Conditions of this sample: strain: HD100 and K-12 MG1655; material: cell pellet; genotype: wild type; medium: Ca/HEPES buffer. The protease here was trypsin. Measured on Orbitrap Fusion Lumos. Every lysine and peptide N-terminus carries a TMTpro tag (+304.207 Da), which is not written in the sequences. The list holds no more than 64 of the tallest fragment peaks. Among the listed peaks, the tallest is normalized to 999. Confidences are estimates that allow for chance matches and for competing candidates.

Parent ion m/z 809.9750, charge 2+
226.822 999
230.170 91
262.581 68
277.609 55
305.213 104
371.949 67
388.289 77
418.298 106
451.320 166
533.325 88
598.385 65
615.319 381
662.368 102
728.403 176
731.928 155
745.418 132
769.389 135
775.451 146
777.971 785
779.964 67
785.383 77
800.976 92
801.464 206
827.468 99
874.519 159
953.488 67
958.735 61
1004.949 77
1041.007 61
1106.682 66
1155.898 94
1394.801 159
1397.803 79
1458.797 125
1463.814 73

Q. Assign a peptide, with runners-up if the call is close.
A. IDEIVM(+15.99)FK (prob. 99%)

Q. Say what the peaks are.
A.
cleaved tag: 305.213
b1: 418.298
y1: 451.320
b2: 533.325
y2: 598.385
b3: 662.368
y3-17: 728.403
y3: 745.418
b4: 775.451
parent-64(2+): 777.971
parent-17(2+): 801.464
y4-17: 827.468
b5: 874.519

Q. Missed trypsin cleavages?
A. Zero missed sites.

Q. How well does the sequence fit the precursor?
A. Against the calculated m/z of 809.9721, the error is +3.5 ppm.

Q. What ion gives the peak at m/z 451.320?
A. m/z 451.320 corresponds to y1, i.e. the last residue (K), charge 1+.

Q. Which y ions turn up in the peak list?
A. y1, y2 and y3.